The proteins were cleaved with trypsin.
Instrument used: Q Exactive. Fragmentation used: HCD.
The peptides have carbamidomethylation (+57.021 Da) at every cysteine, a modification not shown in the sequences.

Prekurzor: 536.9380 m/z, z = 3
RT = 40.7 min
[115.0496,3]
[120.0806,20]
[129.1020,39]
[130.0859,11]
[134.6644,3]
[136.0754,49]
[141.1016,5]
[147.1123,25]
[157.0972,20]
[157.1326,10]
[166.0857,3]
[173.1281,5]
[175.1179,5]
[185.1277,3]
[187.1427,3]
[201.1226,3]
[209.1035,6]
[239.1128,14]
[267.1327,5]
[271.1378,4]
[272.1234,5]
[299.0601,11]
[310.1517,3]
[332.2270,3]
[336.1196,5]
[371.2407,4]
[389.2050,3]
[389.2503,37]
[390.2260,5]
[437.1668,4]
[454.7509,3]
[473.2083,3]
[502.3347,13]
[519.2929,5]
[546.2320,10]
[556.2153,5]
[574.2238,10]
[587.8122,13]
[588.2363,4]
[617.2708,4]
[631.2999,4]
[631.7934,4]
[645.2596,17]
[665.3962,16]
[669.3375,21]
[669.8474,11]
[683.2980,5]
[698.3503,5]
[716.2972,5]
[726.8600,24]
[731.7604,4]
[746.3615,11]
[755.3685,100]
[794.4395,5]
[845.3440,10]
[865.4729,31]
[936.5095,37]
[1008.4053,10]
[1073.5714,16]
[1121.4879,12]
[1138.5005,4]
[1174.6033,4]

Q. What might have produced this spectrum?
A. VGDYTHAAEYLK(gg)K
Assignment confidence: near certain

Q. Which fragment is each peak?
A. 129.1020 a2 | 130.0859 y1-NH3 | 136.0754 imm Y | 147.1123 y1 | 157.0972 b2 | 209.1035 int. HA | 239.1128 int. TH | 272.1234 b3 | 310.1517 int. THA | 336.1196 int. GDY | 371.2407 y2-H2O | 389.2050 y5-NH3^2 | 389.2503 y2 | 437.1668 int. GDYT | 502.3347 y3 | 519.2929 int. YLK(gg) | 587.8122 y9^2 | 665.3962 y4 | 669.3375 y10^2 | 726.8600 y11^2 | 746.3615 y12-H2O^2 | 755.3685 y12^2 | 794.4395 y5 | 865.4729 y6 | 936.5095 y7 | 1073.5714 y8

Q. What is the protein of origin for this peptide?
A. mRNA cap guanine-N(7) methyltransferase (Rnmt, Q9D0L8), residues 423 to 435.

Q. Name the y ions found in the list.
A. y1, y2, y3, y4, y5, y6, y7, y8, y9, y10, y11 and y12.

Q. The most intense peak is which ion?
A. The peak at m/z 755.3685 belongs to y12^2, i.e. the last 12 residues (GDYTHAAEYLKK), charge 2+.